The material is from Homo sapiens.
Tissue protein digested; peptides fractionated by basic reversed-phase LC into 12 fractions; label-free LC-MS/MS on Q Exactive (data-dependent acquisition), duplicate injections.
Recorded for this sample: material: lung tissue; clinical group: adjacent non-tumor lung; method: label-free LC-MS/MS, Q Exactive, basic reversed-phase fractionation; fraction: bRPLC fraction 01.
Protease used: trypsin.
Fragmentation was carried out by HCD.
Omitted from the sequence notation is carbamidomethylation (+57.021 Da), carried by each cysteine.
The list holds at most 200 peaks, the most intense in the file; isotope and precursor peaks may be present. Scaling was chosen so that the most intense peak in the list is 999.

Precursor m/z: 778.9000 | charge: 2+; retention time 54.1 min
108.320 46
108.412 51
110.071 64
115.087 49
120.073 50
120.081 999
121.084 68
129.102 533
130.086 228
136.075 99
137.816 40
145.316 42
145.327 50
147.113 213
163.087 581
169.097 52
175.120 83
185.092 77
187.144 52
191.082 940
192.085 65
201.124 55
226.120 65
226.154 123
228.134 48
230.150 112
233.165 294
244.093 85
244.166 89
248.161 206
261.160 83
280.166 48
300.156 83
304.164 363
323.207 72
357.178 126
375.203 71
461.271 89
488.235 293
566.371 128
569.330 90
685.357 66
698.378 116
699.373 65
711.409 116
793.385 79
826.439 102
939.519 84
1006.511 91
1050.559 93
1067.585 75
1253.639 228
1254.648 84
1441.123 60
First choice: (carb)-FIADQLDHLNVTK
Certainty: 90%
Chemical formula: C69H109N19O22; Calculated mass: 1555.7995 Da; Bond coverage: 10 of 12; From protein: Large ribosomal subunit protein mL63 (MRPL57, Q9BQC6); Taxon: Homo sapiens; Observed mass: 1555.785 Da
Fragment matches:
F immonium 120.08
b1 191.08
a1 163.09
y1-H2O 129.10
b2 304.16
y11 1253.64
y1-NH3 130.09
y1 147.11
y2 248.16
DQL internal 357.18
y6 711.41
y2-H2O 230.15
y7 826.44
y9-NH3 1050.56
y4 461.27
DQ internal 244.09
y11 M+1 1254.65
y8 939.52
IAD internal 300.16
y9 1067.59
b3 375.20
F immonium M+1 121.08
b1 M+1 192.09
H immonium 110.07
VT internal 201.12
LN internal 228.13